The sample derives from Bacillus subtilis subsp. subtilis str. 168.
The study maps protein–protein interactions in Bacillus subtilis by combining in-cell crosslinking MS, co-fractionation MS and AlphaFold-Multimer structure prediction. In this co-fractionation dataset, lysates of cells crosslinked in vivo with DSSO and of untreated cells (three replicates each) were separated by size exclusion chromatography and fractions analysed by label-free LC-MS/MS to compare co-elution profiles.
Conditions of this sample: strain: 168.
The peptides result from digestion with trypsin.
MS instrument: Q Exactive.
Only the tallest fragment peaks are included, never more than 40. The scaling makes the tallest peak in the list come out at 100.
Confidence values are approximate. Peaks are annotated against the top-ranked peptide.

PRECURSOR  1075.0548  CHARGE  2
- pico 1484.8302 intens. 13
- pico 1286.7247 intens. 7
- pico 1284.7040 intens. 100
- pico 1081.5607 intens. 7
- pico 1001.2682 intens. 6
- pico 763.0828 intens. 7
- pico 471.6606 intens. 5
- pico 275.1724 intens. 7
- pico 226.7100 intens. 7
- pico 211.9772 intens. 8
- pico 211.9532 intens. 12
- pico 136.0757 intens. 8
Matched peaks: y3 = 275.17, y12 = 1284.70, y14 = 1484.83, Imm-Y = 136.08
Ranking:
1) YGNTSAASIPISLVEELEAGK: 0.60
Measured neutral mass: 2148.095 Da